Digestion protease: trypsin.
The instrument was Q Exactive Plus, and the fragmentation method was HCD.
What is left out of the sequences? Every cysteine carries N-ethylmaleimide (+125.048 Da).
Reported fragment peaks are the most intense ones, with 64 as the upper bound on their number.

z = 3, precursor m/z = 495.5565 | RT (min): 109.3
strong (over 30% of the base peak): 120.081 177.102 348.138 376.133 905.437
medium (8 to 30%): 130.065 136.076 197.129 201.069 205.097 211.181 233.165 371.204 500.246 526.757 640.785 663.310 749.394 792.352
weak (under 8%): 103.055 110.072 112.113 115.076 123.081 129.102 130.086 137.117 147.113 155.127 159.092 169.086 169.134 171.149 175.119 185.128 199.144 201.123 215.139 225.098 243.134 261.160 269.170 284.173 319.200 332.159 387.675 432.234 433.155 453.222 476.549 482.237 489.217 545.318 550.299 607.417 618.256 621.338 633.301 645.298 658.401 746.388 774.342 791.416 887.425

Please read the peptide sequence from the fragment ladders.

A neutral mass of 1483.648 Da follows from the precursor at m/z 495.5565 with charge 3+.

From the C-terminus, the y series, with water plus one proton (19.018) as its origin:
y1 147.113: +128.095 = K
y2 284.173: +137.060 = H
y3 371.204: +87.031 = S
y4 500.246: +129.042 = E
y5 663.310: +163.064 = Y
y6 792.352: +129.042 = E
y7 905.437: +113.085 = L/I
Mass difference, last y ion to MH+: 579.22 = a stretch that the mass alone does not identify

b fragments, read from the N-terminus, starting with one proton (1.007):
b2 205.097: +204.090 = possibly F + G (order not shown)
b3 433.155: +228.058 = C(+125.05)

Joining the ladders at b 433.155 and y 905.437: 147.07 = F

These singly charged ions give only part of the sequence: [204.090]CFLEYESHK. Each L may be isoleucine.

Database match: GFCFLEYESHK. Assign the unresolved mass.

Gap 204.090 -> GF (204.090)
Its calculated mass is 1483.644 Da, and the precursor gives 1483.648.

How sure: very strong, 99%
Fragment assignments: 110.072 imm H, 120.081 imm F, 129.102 y1-H2O, 130.086 y1-NH3, 136.076 imm Y, 147.113 y1, 177.102 a2, 205.097 b2, 215.139 int LE-CO, 225.098 int SH, 233.165 int FL-CO, 243.134 int LE, 261.160 int FL, 284.173 y2, 332.159 y5++, 348.138 int FC-CO, 371.204 y3, 376.133 int FC, 387.675 y6-H2O++, 433.155 b3, 453.222 y7++, 476.549 y10+++, 482.237 y4-H2O, 489.217 int CFL, 500.246 y4, 526.757 y8++, 618.256 int CFLE, 640.785 y9++, 645.298 y5-H2O, 663.310 y5, 774.342 y6-H2O, 792.352 y6, 887.425 y7-H2O, 905.437 y7